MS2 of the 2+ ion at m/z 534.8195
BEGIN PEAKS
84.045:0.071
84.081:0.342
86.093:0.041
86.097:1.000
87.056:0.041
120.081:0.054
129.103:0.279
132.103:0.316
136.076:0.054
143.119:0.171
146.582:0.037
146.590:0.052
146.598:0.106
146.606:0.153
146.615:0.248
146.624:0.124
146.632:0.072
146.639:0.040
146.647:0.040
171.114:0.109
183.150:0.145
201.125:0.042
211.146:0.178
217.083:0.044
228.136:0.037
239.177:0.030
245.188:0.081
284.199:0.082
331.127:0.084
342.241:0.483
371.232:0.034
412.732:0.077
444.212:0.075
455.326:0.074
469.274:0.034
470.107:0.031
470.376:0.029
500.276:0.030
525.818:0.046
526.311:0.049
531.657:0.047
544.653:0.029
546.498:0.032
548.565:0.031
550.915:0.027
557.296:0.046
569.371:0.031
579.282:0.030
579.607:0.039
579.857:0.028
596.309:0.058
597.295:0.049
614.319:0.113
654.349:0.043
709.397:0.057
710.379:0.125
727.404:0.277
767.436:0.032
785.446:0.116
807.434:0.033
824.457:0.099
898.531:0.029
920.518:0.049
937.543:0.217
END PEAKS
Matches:
- GLISENLPLL: 99%
PTMs: none
Monoisotopic mass: 1067.6227 Da
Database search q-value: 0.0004
Protein: Small subunit processome component 20 homolog (UTP20, O75691)
Residues: 2028-2037
Species: Homo sapiens
Neutral mass: 1067.624 Da
Order taken from the database: G1-L2
Identified fragments:
imm E-H2O: 84.045
imm L/I: 86.097
imm N: 87.056
y1: 132.103
a2: 143.119
b2: 171.114
internal LP-CO: 183.150
internal IS: 201.125
internal LP: 211.146
internal SE: 217.083
internal NL: 228.136
y2: 245.188
b3: 284.199
internal SEN: 331.127
y3: 342.241
b4: 371.232
internal ISEN: 444.212
y4: 455.326
b5: 500.276
p-H2O²⁺: 525.818
p-NH3²⁺: 526.311
y5: 569.371
b6-H2O: 596.309
b6-NH3: 597.295
b6: 614.319
b7-H2O: 709.397
b7-NH3: 710.379
b7: 727.404
y7-H2O: 767.436
y7: 785.446
b8-NH3: 807.434
b8: 824.457
y8: 898.531
b9-NH3: 920.518
b9: 937.543

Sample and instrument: This sample is of Homo sapiens origin. Experimental condition: run type: fraction series; strain: SK-N-MC expressing HLA-A*02:01; material: cells; health: Ewing sarcoma; treatment: interferon gamma; dose: 100 IU/mL; time: 24 h; extract: HLA class I peptides (bb7.2 immunoprecipitation); fraction: 8. The peptides were not produced by a protease digestion step. Mass spectrometer Orbitrap Fusion, fragmentation HCD.